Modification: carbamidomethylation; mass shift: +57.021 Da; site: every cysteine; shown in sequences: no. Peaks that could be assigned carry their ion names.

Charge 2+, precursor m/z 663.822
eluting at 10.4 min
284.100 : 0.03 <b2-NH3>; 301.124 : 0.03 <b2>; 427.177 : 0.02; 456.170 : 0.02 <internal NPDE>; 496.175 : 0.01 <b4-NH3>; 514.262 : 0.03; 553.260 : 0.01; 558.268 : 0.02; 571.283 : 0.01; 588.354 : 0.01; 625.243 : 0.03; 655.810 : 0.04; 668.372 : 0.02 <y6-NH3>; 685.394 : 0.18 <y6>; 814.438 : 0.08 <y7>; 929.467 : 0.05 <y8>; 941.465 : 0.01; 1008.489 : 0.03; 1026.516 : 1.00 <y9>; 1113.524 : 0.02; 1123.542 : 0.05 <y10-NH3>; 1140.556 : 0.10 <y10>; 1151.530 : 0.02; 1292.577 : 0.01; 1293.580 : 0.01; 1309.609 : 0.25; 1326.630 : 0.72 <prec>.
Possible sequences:
1) WNPDEPTSKPR (confident)
Modified residues: none
Calculated monoisotopic mass: 1325.6364 Da
Share of listed intensity explained: 81%
Cleavages seen: 5 of 10
Taxon: Periconia digitata
Residues the ladder does not order: P6-R11

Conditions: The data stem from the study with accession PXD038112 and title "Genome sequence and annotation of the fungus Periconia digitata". The sample was taken from Periconia digitata. Sample conditions: strain: Y3 (CNCM I-4278); material: mycelium. Enzyme used for proteolysis: trypsin. Spectra were acquired on timsTOF Pro.